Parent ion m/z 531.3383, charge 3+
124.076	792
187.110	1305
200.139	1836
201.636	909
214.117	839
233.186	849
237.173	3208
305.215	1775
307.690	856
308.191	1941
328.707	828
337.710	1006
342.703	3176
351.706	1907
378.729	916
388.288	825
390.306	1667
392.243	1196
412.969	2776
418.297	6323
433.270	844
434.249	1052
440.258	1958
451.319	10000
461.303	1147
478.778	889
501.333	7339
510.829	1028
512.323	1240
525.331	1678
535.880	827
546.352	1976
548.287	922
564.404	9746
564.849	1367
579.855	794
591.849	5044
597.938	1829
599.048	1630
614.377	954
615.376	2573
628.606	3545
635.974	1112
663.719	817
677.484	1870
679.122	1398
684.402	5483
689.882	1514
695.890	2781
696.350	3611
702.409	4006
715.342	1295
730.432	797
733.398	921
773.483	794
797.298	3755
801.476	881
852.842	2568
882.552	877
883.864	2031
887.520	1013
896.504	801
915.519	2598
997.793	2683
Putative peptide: (tmtpro)-PVNSVNILK(tmtpro)
Confidence: 0.99
Mods: a TMTpro tag on the N-terminus and a TMTpro tag on K9 | Molecular formula: C60[13C]14H128N14[15N]4O19 | Calculated monoisotopic mass: 1590.9954 Da | Matched intensity: 36% | Backbone bonds with an ion: 7 of 8 | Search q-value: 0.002 | Protein: T-complex protein 1 subunit alpha (TCP1, P17987)
Assigned peaks: 305.215 -> cleaved tag; 451.319 -> y1; 501.333 -> b2; 525.331 -> precursor-H2O+++; 564.404 -> y2; 615.376 -> b3; 677.484 -> y3; 684.402 -> b4-H2O; 702.409 -> b4; 773.483 -> a5; 801.476 -> b5; 887.520 -> a6; 915.519 -> b6

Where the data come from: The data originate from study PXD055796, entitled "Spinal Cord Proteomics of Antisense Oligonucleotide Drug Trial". The origin of the sample is Homo sapiens. The sample: run type: fraction series; material: spinal cord tissue; extract: high-pH reversed-phase peptide fraction; fraction: 24. Protease for the digest: trypsin. The spectra come from Orbitrap Astral, and fragmentation was by HCD.